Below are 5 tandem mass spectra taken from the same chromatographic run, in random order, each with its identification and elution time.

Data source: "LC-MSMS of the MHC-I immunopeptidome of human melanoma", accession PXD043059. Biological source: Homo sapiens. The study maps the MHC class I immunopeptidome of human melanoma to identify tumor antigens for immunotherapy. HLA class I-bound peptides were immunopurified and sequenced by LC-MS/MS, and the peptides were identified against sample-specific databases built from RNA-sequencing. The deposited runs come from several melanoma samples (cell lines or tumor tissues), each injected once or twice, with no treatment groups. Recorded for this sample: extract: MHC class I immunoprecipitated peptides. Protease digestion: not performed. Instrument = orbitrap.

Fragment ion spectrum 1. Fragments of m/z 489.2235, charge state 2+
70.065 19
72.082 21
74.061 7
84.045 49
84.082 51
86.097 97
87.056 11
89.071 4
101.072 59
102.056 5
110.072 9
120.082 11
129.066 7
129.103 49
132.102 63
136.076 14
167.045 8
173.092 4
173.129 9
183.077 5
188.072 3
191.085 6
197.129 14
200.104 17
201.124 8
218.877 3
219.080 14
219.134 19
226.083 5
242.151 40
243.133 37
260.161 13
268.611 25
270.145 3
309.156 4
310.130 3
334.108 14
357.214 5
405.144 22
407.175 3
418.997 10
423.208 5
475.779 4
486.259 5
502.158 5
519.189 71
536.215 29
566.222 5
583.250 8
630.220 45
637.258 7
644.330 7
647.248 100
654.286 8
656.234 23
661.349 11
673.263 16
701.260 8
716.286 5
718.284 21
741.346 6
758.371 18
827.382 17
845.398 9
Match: M[+15.9949]ADANQAQL [secure, 99%]
Fragment matches: 132.102 [y1+], 260.161 [y2+], 219.080 [b2+], 334.108 [b3+], 405.144 [b4+], 519.189 [b5+], 647.248 [b6+], 718.284 [b7+], 242.151 [y2-H2O+], 243.133 [y2-NH3+], 502.158 [b5-NH3+], 583.250 [b6-CH4SO+], 630.220 [b6-NH3+], 654.286 [b7-CH4SO+], 701.260 [b7-NH3+], 191.085 [a2+], 200.104 [int. QA], 84.045 [immonium Q-NH3], 86.097 [immonium L/I], 87.056 [immonium N], 101.072 [immonium Q]
RT (min): 36.3

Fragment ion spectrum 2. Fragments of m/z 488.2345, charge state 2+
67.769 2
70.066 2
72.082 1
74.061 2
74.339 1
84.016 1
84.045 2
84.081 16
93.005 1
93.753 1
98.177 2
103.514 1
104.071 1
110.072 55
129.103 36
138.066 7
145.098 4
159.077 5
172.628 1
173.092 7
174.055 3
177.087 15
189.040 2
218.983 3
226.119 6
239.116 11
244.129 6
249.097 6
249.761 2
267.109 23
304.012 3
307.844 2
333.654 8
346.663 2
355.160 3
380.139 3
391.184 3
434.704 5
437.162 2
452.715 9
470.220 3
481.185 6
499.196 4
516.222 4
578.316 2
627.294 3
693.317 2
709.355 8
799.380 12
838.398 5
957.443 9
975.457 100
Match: HEMTKTASA [secure, 99%]
Fragment matches: 177.087 [y2+], 578.316 [y6+], 709.355 [y7+], 838.398 [y8+], 267.109 [b2+], 499.196 [b4+], 627.294 [b5+], 799.380 [b7+], 159.077 [y2-H2O+], 249.097 [b2-H2O+], 380.139 [b3-H2O+], 481.185 [b4-H2O+], 391.184 [b7-H2O++], 434.704 [b8-H2O++], 239.116 [a2+], 975.457 [prec+], 74.061 [immonium T], 84.045 [immonium E-H2O], 84.081 [immonium K-NH3], 110.072 [immonium H]
RT (min): 13.8

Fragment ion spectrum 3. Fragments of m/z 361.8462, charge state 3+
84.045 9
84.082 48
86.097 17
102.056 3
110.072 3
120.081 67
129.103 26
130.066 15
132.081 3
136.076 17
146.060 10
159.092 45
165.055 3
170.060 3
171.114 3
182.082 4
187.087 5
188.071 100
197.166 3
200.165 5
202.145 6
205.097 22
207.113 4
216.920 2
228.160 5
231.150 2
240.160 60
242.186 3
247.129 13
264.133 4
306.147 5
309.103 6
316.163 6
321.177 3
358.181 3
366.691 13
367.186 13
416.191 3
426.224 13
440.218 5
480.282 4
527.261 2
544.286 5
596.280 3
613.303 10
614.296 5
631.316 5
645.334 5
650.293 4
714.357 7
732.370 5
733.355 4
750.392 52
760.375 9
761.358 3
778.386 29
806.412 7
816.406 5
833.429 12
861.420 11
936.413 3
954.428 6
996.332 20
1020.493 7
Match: KSRGDSFTW [secure, 99%]
Fragment matches: 205.097 [y1+], 306.147 [y2+], 544.286 [b5+], 631.316 [b6+], 316.163 [b6++], 778.386 [b7+], 440.218 [b8++], 187.087 [y1-H2O+], 527.261 [b5-NH3+], 264.133 [b5-NH3++], 613.303 [b6-H2O+], 614.296 [b6-NH3+], 760.375 [b7-H2O+], 761.358 [b7-NH3+], 861.420 [b8-H2O+], 750.392 [a7+], 416.191 [int. SRGD], 84.082 [immonium K-NH3], 120.081 [immonium F], 159.092 [immonium W]
RT (min): 48.4

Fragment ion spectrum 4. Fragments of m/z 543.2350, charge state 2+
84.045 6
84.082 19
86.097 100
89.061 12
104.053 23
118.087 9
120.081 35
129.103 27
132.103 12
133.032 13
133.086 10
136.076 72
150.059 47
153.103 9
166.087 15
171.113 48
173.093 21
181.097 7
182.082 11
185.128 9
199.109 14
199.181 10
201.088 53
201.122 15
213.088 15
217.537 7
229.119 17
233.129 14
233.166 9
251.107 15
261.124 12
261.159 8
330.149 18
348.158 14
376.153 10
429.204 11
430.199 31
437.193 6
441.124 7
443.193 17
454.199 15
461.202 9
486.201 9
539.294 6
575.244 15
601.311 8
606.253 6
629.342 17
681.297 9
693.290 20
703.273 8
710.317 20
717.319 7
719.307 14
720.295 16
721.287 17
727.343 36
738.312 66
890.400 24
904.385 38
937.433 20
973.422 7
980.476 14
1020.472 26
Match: YPDFTNPTM [secure, 99%]
Fragment matches: 150.059 [y1+], 251.107 [y2+], 348.158 [y3+], 710.317 [y6+], 261.124 [b2+], 376.153 [b3+], 738.312 [b6+], 330.149 [y3-H2O+], 693.290 [y6-NH3+], 904.385 [y8-H2O+], 606.253 [b5-H2O+], 720.295 [b6-H2O+], 721.287 [b6-NH3+], 233.129 [a2+], 461.202 [int. PDFT], 575.244 [int. PDFTN], 104.053 [immonium M], 120.081 [immonium F], 136.076 [immonium Y]
RT (min): 72.0

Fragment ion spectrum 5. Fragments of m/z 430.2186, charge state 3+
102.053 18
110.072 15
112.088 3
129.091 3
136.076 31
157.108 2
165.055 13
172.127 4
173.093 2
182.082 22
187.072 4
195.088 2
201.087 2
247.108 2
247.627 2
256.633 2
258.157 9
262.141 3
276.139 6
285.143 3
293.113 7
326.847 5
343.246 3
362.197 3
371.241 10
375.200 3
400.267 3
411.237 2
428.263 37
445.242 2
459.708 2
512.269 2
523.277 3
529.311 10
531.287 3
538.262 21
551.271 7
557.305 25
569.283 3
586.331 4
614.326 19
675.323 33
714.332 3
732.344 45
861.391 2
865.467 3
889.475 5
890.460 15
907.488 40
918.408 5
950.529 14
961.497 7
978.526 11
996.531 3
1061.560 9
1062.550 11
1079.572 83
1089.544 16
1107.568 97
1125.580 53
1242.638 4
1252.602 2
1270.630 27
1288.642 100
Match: RTLGEGHRAEY [secure, 99%]
Fragment matches: 182.082 [y1+], 538.262 [y4+], 675.323 [y5+], 732.344 [y6+], 861.391 [y7+], 918.408 [y8+], 459.708 [y8++], 258.157 [b2+], 371.241 [b3+], 428.263 [b4+], 557.305 [b5+], 614.326 [b6+], 907.488 [b8+], 978.526 [b9+], 1107.568 [b10+], 293.113 [y2-H2O+], 714.332 [y6-H2O+], 411.237 [b4-NH3+], 889.475 [b8-H2O+], 890.460 [b8-NH3+], 445.242 [b8-H2O++], 961.497 [b9-NH3+], 343.246 [a3+], 400.267 [a4+], 529.311 [a5+], 586.331 [a6+], 950.529 [a9+], 1079.572 [a10+], 1288.642 [prec+], 173.093 [int. AE-CO], 187.072 [int. GE], 195.088 [int. GH], 201.087 [int. AE], 110.072 [immonium H], 112.088 [immonium R-NH3], 136.076 [immonium Y]
RT (min): 21.2